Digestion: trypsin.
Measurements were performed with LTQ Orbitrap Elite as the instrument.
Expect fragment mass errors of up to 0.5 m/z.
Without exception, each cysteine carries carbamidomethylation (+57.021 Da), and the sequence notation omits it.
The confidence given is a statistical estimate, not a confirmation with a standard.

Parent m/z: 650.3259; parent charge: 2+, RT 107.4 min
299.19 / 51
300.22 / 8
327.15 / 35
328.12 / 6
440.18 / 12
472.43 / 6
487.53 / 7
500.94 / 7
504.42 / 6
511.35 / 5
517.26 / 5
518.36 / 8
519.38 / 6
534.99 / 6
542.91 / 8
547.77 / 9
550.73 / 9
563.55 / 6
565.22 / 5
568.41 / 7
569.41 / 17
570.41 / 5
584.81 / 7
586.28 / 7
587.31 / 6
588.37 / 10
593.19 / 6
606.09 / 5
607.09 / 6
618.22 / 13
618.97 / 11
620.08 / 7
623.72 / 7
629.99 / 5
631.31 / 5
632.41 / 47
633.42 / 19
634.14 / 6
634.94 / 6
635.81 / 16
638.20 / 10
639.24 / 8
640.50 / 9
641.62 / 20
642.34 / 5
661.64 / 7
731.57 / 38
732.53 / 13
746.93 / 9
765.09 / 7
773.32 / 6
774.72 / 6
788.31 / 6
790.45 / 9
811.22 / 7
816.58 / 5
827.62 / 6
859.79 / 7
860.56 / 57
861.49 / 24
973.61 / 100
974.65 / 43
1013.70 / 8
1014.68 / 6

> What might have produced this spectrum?
YYLEVNELEK
How sure: 99%
Close rivals: none

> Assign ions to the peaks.
  299.19 a2
  327.15 b2
  440.18 b3
  518.36 y4
  569.41 b4
  570.41 b4 13C
  632.41 y5
  633.42 y5 13C
  640.50 a5
  641.62 parent-H2O 2+
  731.57 y6
  732.53 y6 13C
  860.56 y7
  861.49 y7 13C
  973.61 y8
  974.65 y8 13C

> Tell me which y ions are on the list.
y4, y5, y6, y7 and y8.

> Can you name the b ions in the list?
b2, b3 and b4.

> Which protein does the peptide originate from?
Lumican (LUM, A0A8D1H059), residues 291 to 300; number of other genes with the same peptide: 2.

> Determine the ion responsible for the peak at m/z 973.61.
The signal at m/z 973.61 is annotated y8: the last 8 residues (LEVNELEK), charge 1+.